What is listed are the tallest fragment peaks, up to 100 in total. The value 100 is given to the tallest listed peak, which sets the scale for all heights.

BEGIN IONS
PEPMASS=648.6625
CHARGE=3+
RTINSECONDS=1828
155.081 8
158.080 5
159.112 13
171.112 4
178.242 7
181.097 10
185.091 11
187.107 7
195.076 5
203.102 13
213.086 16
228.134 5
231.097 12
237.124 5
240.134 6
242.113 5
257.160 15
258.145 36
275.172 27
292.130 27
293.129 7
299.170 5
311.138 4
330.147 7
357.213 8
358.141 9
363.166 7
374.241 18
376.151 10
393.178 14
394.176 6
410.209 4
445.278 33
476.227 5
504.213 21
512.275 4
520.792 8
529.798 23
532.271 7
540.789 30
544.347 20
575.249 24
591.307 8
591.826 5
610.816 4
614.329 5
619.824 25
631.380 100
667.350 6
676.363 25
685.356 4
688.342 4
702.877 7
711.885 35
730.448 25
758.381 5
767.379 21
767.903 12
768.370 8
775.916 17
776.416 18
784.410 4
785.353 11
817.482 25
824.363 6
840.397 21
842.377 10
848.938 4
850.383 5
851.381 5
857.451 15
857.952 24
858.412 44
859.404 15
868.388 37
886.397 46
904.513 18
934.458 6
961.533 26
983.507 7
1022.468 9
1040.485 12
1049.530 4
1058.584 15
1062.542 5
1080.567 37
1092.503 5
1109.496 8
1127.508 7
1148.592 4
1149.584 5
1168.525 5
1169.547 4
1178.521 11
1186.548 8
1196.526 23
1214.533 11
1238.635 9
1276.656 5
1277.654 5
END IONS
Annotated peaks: no assignments
Possible sequences: unidentified

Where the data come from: The biological source of the sample is Pyropia haitanensis. The proteins underwent trypsin digestion. Which instrument and fragmentation? Orbitrap Fusion Lumos and HCD.